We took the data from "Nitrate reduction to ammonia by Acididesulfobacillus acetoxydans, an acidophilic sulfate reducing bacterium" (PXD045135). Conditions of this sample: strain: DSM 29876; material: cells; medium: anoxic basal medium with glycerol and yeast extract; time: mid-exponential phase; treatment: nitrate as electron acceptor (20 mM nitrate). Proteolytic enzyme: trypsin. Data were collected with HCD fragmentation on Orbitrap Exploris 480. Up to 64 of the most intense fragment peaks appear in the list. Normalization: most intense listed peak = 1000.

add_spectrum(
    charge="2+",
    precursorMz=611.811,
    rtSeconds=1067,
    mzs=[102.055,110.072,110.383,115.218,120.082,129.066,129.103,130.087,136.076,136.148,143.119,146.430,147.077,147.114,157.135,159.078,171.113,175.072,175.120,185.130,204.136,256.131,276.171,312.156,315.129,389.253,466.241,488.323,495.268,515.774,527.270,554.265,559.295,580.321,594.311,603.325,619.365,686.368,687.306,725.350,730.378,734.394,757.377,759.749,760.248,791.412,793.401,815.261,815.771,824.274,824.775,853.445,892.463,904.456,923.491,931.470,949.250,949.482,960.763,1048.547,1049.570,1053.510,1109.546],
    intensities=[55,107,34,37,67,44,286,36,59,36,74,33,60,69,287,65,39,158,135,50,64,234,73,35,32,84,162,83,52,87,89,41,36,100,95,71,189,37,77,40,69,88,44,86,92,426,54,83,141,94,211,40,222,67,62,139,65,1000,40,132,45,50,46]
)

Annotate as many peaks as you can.
y1 +R at 175.120; y2 +T at 276.171; y3 +L at 389.253; y4 +V at 488.323; y5 +M at 619.365; y6 +D at 734.394; y7 +G at 791.412; y8 +T at 892.463; y9 +G at 949.482; y10 +V at 1048.547; b2 +SS at 175.072; y9-H2O at 931.470; y9-H2O 2+ at 466.241; y10-H2O 2+ at 515.774; y11-H2O 2+ at 559.295; b3-H2O at 256.131; a2 at 147.077; int GT at 159.078

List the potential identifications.
SSVGTGDMVLTR
Chance of being right: 99%
Alternatives: none close